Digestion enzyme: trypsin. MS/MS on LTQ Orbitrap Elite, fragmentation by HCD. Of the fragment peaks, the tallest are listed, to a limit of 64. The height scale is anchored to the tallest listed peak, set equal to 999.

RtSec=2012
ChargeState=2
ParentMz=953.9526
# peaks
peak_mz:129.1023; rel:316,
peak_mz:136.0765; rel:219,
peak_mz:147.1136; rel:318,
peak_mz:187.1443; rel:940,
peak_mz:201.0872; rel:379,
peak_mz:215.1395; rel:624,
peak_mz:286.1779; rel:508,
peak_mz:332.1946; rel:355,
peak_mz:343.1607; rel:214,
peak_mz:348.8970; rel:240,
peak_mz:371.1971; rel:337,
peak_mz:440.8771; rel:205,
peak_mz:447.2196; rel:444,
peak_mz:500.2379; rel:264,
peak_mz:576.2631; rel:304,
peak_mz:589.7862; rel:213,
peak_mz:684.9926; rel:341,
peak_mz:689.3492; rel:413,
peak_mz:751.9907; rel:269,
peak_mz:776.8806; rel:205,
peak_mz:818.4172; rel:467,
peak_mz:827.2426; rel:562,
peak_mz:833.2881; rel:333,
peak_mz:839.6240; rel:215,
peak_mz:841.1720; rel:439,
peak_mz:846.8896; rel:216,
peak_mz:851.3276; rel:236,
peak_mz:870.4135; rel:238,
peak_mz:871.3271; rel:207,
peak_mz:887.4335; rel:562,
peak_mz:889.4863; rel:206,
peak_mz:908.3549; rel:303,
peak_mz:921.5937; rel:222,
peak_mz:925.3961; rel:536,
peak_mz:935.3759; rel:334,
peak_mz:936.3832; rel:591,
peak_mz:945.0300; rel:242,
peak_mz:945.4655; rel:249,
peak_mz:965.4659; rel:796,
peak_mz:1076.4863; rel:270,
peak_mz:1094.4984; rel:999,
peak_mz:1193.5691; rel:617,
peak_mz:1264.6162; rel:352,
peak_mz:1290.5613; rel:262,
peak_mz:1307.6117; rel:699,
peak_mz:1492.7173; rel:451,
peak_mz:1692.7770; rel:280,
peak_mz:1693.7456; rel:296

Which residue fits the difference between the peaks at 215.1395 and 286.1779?
With a residue mass of 71.0371, alanine (A) matches the gap of 71.0384.

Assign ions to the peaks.
147.1136 -> y(1) +K, 332.1946 -> y(3) +GQ, 447.2196 -> y(4) +D, 576.2631 -> y(5) +Q(deam), 689.3492 -> y(6) +I, 965.4659 -> y(8) +FE, 1094.4984 -> y(9) +E, 1193.5691 -> y(10) +V, 1307.6117 -> y(11) +N, 1492.7173 -> y(13) +GQ, 1692.7770 -> y(15) +AE, 846.8896 -> y(15)^2, 215.1395 -> b(2) +TL, 286.1779 -> b(3) +A, 129.1023 -> y(1)-H2O, 1076.4863 -> y(9)-H2O, 187.1443 -> a(2), 201.0872 -> internal AE, 343.1607 -> internal NVE

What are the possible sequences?
TLAEGQNVEFEIQ(deam)DGQK [99%]

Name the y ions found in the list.
y1, y3, y4, y5, y6, y8, y9, y10, y11, y13 and y15.

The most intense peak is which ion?
Identity of m/z 1094.4984: y(9) - the last 9 residues (EFEIQDGQK), charge 1+.

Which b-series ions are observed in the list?
b2 and b3.